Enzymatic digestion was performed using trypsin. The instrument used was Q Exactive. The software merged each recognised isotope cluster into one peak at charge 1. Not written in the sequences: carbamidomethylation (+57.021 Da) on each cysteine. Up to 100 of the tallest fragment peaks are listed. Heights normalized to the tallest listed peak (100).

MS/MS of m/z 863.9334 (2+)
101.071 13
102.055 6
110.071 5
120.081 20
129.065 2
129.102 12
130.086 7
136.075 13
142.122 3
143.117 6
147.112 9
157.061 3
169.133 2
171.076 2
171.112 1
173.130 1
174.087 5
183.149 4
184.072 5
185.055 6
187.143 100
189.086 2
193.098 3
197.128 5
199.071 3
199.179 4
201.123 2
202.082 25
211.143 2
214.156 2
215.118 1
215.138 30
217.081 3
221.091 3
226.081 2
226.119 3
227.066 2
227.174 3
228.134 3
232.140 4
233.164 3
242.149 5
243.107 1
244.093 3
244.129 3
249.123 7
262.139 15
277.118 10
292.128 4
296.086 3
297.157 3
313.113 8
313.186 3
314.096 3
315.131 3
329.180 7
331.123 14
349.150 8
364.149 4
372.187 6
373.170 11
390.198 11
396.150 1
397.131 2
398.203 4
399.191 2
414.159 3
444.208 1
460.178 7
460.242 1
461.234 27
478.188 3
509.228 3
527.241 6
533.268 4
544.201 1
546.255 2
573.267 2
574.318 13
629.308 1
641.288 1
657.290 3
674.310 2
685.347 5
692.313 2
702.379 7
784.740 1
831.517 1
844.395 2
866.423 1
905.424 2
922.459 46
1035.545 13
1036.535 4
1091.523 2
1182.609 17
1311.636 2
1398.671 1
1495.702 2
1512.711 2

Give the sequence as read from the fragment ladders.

The precursor has m/z 863.9334 and charge 2+, which gives a neutral mass of 1725.852 Da.

y ladder, read from the C-terminal end, beginning with water plus a proton (19.018):
y1 147.112: +128.094 = K
y2 262.139: +115.027 = D
y3 390.198: +128.059 = Q
y4 461.234: +71.036 = A
y5 574.318: +113.084 = L/I
y6 702.379: +128.061 = Q
y8 922.459: +220.080 = a gap, perhaps G + Y
y9 1035.545: +113.086 = L/I
y10 1182.609: +147.064 = F
What is left from the last y ion to MH+: 544.25 = a gap of unknown composition

We read the b series from the N-terminus, starting from a proton (1.007):
b2 215.138: +214.131 = a gap, perhaps L/I + T
b3 329.180: +114.042 = N

The complement of y 1182.609 lies 216.08 from b 329.180: a gap, perhaps D + T, or E + S

Putting the steps together: <214.131>N<216.08>FL<220.080>QLAQDK. This is not a full sequence. Read L as L or I.

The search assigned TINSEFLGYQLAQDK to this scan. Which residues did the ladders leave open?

Gap 214.131 -> TI (214.132)
Gap 216.08 -> SE (216.075)
Gap 220.080 -> GY (220.085)
Whole peptide: calculated 1725.857 Da, measured 1725.852.

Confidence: high, 99%
Fragment annotation: 187.143 is a2, 922.459 is y8, 215.138 is b2, 461.234 is y4, 202.082 is internal NS, 120.081 is imm(F), 1182.609 is y10, 262.139 is y2, 331.123 is internal NSE, 101.071 is imm(Q), 1035.545 is y9, 574.318 is y5, 136.075 is imm(Y), 129.102 is y1-H2O, 390.198 is y3, 373.170 is y3-NH3, 277.118 is internal EF, 147.112 is y1, 313.113 is internal NSE-H2O, 349.150 is internal GYQ, 702.379 is y6, 329.180 is b3, 130.086 is y1-NH3, 249.123 is internal EF-CO, 372.187 is y3-H2O, 527.241 is b5-H2O, 102.055 is imm(E), 143.117 is internal LG-CO, 174.087 is internal NS-CO, 184.072 is internal NS-H2O, 685.347 is y6-NH3, 197.128 is b2-H2O, 242.149 is internal QL, 292.128 is internal YQ, 364.149 is internal SEF, 398.203 is b4-H2O, 228.134 is internal IN, 217.081 is internal SE, 244.129 is y2-H2O, 199.071 is internal SE-H2O, 193.098 is internal GY-CO, 244.093 is internal QD, 221.091 is internal GY, 478.188 is internal NSEF, 313.186 is internal QLA, 315.131 is internal AQD, 674.310 is b6-H2O, 1495.702 is y13-NH3, 189.086 is internal SE-CO, 214.156 is internal QL-CO, 905.424 is y8-NH3, 171.112 is internal LG, 444.208 is y4-NH3